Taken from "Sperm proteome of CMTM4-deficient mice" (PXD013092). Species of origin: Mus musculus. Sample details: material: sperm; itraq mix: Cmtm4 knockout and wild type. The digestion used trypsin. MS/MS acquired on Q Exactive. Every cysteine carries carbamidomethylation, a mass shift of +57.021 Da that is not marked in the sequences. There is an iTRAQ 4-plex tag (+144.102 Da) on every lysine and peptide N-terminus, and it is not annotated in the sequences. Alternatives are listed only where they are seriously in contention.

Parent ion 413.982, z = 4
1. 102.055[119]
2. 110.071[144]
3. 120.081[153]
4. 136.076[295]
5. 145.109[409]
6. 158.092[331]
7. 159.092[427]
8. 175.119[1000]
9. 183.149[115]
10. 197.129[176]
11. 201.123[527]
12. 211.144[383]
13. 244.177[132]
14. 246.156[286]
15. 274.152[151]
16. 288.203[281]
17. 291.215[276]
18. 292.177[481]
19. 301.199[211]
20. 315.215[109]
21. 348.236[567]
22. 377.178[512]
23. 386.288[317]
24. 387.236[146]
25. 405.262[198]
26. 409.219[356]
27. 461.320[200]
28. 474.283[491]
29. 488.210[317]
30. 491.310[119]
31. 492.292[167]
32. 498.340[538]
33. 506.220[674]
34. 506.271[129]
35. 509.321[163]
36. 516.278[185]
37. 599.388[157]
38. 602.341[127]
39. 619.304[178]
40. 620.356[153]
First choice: VFDGSSTSGPLLGK (confidence 90%)
Elemental formula: C68[13C]6H121N17[15N]2O23
Calculated monoisotopic mass: 1651.9025 Da
Intensity explained: 16%
Taxon: Mus musculus
Measured neutral mass: 1651.899 Da
Peak labels: [(120.081, "Imm-F"), (145.109, "cleaved tag"), (244.177, "b1"), (291.215, "y1"), (348.236, "y2"), (461.320, "y3"), (506.271, "b3")]